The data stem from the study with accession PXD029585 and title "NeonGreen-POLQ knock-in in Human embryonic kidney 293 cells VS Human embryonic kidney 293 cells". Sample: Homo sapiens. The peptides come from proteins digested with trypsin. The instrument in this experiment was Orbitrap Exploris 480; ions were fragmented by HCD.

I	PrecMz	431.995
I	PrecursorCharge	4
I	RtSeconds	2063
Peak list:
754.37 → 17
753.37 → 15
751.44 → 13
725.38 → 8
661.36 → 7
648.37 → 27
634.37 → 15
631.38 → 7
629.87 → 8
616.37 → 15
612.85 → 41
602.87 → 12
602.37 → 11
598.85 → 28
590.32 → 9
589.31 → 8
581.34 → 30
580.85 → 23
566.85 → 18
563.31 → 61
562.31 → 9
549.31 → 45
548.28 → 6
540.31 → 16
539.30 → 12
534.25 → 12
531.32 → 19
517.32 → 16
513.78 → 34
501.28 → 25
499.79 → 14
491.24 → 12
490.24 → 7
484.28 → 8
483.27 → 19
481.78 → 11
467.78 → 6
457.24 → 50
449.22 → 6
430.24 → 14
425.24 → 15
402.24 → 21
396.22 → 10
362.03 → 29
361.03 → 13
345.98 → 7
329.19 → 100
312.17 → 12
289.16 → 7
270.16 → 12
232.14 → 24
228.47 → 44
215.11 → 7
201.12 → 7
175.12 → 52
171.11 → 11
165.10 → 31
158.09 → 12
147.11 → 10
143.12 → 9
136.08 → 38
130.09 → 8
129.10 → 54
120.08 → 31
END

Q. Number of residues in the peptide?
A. Its length is 15 residues.

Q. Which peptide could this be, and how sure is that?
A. M[Oxidation]LNRRPEIVVATPGR
How sure: high

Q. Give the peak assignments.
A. 158.09 [y1-NH3]; 165.10 [y3^2]; 175.12 [y1]; 215.11 [y2-NH3]; 232.14 [y2]; 312.17 [y3-NH3]; 329.19 [y3]; 430.24 [y4]; 457.24 [b7^2]; 483.27 [y5-H2O]; 501.28 [y5]; 513.78 [b8^2]; 563.31 [b9^2]; 612.85 [b10^2]; 648.37 [b11^2]
Probable co-eluting peptide: AFRDVYHLNR, 3+, precursor 430.89. Ions: 289.16 [y2]; 402.24 [y3]; 490.24 [b4]; 539.30 [y4]; 589.31 [b5]